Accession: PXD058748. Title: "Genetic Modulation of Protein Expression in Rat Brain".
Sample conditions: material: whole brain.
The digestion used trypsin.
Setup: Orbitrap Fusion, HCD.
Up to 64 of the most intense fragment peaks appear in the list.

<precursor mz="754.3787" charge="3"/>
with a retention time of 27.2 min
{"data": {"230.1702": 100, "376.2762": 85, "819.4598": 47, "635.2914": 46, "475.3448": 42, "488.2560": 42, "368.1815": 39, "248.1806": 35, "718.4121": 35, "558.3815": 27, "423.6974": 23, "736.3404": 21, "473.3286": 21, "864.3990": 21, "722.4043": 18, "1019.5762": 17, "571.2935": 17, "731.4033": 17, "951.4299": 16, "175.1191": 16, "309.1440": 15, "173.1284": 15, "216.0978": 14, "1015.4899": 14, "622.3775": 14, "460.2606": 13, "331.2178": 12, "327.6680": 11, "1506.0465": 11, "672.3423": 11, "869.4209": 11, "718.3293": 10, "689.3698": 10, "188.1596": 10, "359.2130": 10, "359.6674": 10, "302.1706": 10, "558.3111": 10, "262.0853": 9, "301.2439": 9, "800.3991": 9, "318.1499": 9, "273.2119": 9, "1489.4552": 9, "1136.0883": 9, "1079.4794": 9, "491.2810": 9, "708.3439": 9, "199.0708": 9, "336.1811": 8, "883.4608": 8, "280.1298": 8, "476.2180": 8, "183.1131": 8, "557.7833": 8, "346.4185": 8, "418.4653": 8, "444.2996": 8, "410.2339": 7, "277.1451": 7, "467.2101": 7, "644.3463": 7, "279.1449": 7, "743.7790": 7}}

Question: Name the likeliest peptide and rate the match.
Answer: [TMT6plex]-EEM[Oxidation]TQSQVSITC[Carbamidomethyl]M[Oxidation]VK[TMT6plex]
Chance of being right: 0.99
Lower-ranked matches: none found

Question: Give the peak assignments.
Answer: {"y1+": 376.2762, "y2+": 475.3448, "y3+": 622.3775, "y5+": 883.4608, "b1+": 359.2130, "b2+": 488.2560, "b3+": 635.2914, "b4+": 736.3404, "b5+": 864.3990, "b6+": 951.4299, "b7+": 1079.4794, "y3-CH4SO+": 558.3815, "y4-CH4SO+": 718.4121, "y5-CH4SO+": 819.4598, "y7-CH4SO+": 1019.5762, "b3-CH4SO+": 571.2935, "b4-CH4SO+": 672.3423, "b4-H2O+": 718.3293, "b5-CH4SO+": 800.3991, "b7-CH4SO+": 1015.4899, "a1+": 331.2178, "a2+": 460.2606, "a4+": 708.3439, "internal SIT": 302.1706, "tag ion": 230.1702}

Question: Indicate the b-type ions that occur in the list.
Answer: b1, b2, b3, b4, b5, b6 and b7.

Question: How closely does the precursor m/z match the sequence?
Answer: The computed m/z is 754.3791; the error is therefore -0.5 ppm.